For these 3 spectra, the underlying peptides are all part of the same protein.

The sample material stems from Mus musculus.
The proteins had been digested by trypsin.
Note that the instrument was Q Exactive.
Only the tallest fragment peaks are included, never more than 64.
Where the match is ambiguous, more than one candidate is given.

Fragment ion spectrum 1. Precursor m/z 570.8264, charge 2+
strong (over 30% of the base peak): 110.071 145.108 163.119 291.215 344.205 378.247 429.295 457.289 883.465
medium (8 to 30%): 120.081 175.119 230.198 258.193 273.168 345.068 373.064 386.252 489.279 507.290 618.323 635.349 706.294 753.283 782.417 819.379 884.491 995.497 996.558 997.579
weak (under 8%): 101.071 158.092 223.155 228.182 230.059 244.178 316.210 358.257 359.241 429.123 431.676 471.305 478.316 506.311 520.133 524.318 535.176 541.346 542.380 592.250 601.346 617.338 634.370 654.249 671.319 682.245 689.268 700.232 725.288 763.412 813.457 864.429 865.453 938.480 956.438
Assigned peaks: y1 +K(itraq4) at 291.22, y2 +S at 378.25, y3 +E at 507.29, y4 +Q at 635.35, y5 +F at 782.42, y6 +T at 883.47, b1 +(itraq4)-I at 258.19, b2 +T at 359.24, b3 +F at 506.31, b4 +Q at 634.37, b5 +E at 763.41, y3-H2O at 489.28, y4-NH3 at 618.32, y6-H2O at 865.45, b4-NH3 at 617.34, a1 at 230.20, a3 at 478.32, Q immonium at 101.07, F immonium at 120.08, whole tag at 145.11
Match: (itraq4)-ITFQESK(itraq4) (99%)

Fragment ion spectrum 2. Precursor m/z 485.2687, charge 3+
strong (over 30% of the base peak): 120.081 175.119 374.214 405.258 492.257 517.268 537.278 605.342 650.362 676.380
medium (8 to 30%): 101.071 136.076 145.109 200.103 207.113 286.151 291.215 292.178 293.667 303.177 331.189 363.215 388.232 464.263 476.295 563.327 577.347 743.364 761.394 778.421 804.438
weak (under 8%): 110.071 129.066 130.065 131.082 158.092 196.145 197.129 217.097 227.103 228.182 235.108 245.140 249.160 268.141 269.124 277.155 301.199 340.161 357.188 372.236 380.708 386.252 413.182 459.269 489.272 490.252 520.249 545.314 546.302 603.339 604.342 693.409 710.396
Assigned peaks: y1 +R at 175.12, y2 +Q at 303.18, y3 +A at 374.21, y4 +Y at 537.28, y5 +I at 650.36, y6 +Q at 778.42, b1 +(itraq4)-F at 292.18, b2 +A at 363.22, b3 +E at 492.26, b4 +L at 605.34, b5 +A at 676.38, b6 +Q at 804.44, y1-NH3 at 158.09, y2-NH3 at 286.15, y3-NH3 at 357.19, y4-NH3 at 520.25, y6-NH3 at 761.39, a3 at 464.26, a4 at 577.35, int(AQ) at 200.10, int(YA-CO) at 207.11, int(YA) at 235.11, int(IY-CO) at 249.16, int(IY) at 277.16, Q immonium at 101.07, F immonium at 120.08, Y immonium at 136.08, whole tag at 145.11
Match: (itraq4)-FAELAQIYAQR (99%)

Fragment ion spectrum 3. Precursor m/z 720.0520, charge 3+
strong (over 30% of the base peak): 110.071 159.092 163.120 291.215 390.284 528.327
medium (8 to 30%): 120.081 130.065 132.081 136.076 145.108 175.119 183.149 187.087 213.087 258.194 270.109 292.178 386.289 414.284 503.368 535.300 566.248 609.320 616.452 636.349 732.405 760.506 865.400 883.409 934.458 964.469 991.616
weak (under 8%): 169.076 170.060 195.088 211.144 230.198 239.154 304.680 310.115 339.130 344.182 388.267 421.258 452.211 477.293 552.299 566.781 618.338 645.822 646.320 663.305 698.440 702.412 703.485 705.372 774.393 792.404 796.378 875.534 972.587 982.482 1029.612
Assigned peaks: y1 +K(itraq4) at 291.22, y2 +V at 390.28, y3 +L at 503.37, y4 +L at 616.45, y5 +S at 703.49, y6 +G at 760.51, y7 +D at 875.53, y8 +P at 972.59, y9 +G at 1029.61, b1 +(itraq4)-L at 258.19, b2 +Y at 421.26, b3 +N at 535.30, b4 +T at 636.35, b5 +C(cam) at 796.38, b6 +S at 883.41, b7 +V at 982.48, b4-H2O at 618.34, b6-H2O at 865.40, b7-H2O at 964.47, a1 at 230.20, int(GPD) at 270.11, F immonium at 120.08, Y immonium at 136.08, whole tag at 145.11
Match: (itraq4)-LYNTC(cam)SVFGPDGSLLVK(itraq4) (99%)

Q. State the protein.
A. Omega-amidase NIT2 (Nit2, Q9JHW2).

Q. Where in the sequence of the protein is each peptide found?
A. LYNTCSVFGPDGSLLVK (93-109), ITFQESK (124-130), FAELAQIYAQR (158-168).

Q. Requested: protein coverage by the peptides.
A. The peptides cover 35 of the 276 residues, i.e. 13%.